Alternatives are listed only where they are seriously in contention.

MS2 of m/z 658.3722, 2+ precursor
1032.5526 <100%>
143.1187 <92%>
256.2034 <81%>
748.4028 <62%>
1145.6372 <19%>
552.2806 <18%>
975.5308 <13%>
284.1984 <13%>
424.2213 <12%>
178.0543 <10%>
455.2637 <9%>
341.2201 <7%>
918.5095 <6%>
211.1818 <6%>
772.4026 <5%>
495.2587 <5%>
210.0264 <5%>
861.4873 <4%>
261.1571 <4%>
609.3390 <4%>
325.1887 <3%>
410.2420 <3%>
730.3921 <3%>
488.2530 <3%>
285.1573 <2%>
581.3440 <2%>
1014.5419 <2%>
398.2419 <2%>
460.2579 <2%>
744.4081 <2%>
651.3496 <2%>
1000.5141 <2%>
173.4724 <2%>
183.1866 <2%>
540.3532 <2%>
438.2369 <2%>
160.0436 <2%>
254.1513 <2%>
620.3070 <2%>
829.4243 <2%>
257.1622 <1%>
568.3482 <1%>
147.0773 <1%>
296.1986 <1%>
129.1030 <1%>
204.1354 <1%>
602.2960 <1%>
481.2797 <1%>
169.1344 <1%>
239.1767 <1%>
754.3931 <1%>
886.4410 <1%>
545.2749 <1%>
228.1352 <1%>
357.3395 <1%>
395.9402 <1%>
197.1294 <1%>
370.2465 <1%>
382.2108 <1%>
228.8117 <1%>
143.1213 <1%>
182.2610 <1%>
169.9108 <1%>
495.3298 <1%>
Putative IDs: {"[Carbamidomethyl]-IIGGGLPVGAYGGK": "likely, 80%"}
Annotation: 1032.5526 -> y12; 143.1187 -> a1; 256.2034 -> a2; 748.4028 -> y8; 1145.6372 -> y13; 552.2806 -> y6; 975.5308 -> y11; 284.1984 -> b2; 424.2213 -> y4; 455.2637 -> b5; 341.2201 -> b3; 918.5095 -> y10; 495.2587 -> y5; 861.4873 -> y9; 261.1571 -> y3; 325.1887 -> internal GGLP; 488.2530 -> internal PVGAY; 285.1573 -> internal IGGG; 398.2419 -> b4; 651.3496 -> y7; 540.3532 -> a6; 254.1513 -> internal PVG; 568.3482 -> b6; 129.1030 -> y1-H2O; 204.1354 -> y2; 169.1344 -> internal PV-CO; 545.2749 -> internal PVGAYG; 228.1352 -> internal IGG; 197.1294 -> internal PV; 370.2465 -> a4

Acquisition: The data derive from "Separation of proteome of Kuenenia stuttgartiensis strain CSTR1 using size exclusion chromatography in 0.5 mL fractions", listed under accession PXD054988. Sample from Candidatus Kuenenia stuttgartensis. Conditions of this sample: run type: fraction series; strain: CSTR1; material: cell extract; extract: size exclusion fraction F17 (0.5 mL); fraction: F17. The protein sample was treated with trypsin for digestion. For these measurements the instrument was Orbitrap Fusion and fragmentation was done by HCD.